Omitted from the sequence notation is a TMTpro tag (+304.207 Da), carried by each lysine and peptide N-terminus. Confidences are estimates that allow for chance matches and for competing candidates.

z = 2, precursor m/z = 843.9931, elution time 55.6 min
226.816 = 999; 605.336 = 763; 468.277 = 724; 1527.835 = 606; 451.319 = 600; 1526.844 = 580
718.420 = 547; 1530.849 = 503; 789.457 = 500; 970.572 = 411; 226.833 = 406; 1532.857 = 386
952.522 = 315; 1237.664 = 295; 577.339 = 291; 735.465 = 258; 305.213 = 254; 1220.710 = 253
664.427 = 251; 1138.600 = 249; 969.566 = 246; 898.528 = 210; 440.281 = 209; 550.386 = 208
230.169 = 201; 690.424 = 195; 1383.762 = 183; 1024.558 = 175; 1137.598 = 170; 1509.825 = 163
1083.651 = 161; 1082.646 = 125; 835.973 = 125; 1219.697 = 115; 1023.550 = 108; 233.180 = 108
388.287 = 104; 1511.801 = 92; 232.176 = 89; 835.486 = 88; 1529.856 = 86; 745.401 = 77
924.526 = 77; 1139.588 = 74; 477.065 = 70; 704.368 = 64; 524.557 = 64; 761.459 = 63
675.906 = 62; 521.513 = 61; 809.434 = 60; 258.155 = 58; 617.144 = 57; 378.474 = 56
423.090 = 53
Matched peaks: tag ion at 305.21, a1 at 440.28, y1 at 451.32, b1 at 468.28, y2 at 550.39, a2 at 577.34, b2 at 605.34, y3 at 664.43, a3 at 690.42, b3 at 718.42, y4 at 735.47, a4 at 761.46, b4 at 789.46, precursor-NH3 2+ at 835.49, y5 at 898.53, a5 at 924.53, b5 at 952.52, y6 at 969.57, b6 at 1023.55, y7 at 1082.65, y7 isotope at 1083.65, b7 at 1137.60, y8 at 1219.70
Suggested sequence: YHLAYANVK [99%]
Formula: C67[13C]14H125N15[15N]4O19
Error: -2.0 ppm
Cleavages seen: 8 of 8
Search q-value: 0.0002
Taxon: Bdellovibrio bacteriovorus
Neutral mass: 1685.972 Da

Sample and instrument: Taxonomy: Bdellovibrio bacteriovorus HD100. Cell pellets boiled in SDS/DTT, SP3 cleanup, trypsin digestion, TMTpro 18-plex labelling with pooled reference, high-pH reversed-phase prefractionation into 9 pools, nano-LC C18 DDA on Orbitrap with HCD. Experimental condition: strain: HD100 and K-12 MG1655; material: cell pellet; genotype: wild type; medium: Ca/HEPES buffer. Protease: trypsin. The experiment used Orbitrap Fusion Lumos as its mass spectrometer.